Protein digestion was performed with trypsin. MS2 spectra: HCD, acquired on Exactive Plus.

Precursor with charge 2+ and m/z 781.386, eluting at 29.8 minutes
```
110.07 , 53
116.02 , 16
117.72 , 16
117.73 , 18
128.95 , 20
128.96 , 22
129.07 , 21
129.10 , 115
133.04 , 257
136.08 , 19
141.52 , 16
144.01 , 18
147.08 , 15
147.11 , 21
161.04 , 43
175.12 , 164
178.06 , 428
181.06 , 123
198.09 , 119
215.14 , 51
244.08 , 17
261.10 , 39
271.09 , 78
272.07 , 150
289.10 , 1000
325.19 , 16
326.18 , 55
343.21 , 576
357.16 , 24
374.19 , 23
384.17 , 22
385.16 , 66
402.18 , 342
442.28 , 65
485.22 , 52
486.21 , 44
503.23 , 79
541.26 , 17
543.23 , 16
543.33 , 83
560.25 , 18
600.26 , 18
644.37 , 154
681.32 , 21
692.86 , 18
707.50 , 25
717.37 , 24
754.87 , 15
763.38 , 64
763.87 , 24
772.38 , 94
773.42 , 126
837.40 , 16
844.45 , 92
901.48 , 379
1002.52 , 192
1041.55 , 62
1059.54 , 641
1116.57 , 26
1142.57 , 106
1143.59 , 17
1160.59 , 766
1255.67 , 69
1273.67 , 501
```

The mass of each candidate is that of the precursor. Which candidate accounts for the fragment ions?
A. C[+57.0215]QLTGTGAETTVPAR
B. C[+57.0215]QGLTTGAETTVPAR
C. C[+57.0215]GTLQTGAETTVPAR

(A)

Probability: 0.99
Identified fragments: {"y1+": 175.12, "y3+": 343.21, "y4+": 442.28, "y5+": 543.33, "y6+": 644.37, "y7+": 773.42, "y8+": 844.45, "y9+": 901.48, "y10+": 1002.52, "y11+": 1059.54, "y12+": 1160.59, "y13+": 1273.67, "b2+": 289.10, "b3+": 402.18, "b4+": 503.23, "b5+": 560.25, "y3-NH3+": 326.18, "y12-H2O+": 1142.57, "y13-H2O+": 1255.67, "y14-NH3++": 692.86, "b2-H2O+": 271.09, "b2-NH3+": 272.07, "b3-H2O+": 384.17, "b3-NH3+": 385.16, "b4-H2O+": 485.22, "a1+": 133.04, "a2+": 261.10, "a3+": 374.19, "precursor-H2O++": 772.38, "int. GA": 129.07, "int. LT": 215.14}